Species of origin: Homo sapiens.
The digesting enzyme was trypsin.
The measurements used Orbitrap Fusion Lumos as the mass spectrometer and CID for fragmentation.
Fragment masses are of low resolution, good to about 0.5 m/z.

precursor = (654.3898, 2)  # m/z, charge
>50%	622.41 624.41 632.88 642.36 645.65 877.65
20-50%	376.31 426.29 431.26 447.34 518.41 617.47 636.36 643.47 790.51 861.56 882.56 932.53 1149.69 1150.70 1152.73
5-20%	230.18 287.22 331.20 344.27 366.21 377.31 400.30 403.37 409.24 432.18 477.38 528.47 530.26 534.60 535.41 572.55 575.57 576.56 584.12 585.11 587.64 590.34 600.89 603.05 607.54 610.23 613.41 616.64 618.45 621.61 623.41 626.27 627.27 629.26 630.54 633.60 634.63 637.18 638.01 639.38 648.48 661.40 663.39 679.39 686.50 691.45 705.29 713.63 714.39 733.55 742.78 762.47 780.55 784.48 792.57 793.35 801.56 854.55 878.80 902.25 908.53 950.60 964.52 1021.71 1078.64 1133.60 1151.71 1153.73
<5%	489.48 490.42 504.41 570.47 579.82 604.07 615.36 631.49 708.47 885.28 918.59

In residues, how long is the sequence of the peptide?
Residues: 9.

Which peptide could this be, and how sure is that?
* [+229.1629]-GGSPYVAAK[+229.1629]: near certain, 99%

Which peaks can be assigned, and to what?
precursor-H2O^2 at 645.65 | y6 at 877.65 | b3 at 431.26 | y1 at 376.31 | y3 at 518.41 | b6 at 790.51 | y4 at 617.47 | b7 at 861.56 | b8 at 932.53 | y2 at 447.34 | a3 at 403.37 | y5 at 780.55 | b5 at 691.45 | a6 or y5-H2O at 762.47 | y4 isotope at 618.45 | y8 at 1021.71 | b1 at 287.22 | a5 at 663.39 | b3 isotope at 432.18 | b2 at 344.27 | y1 isotope at 377.31 | y7 at 964.52 | b4 at 528.47 | y6 isotope at 878.80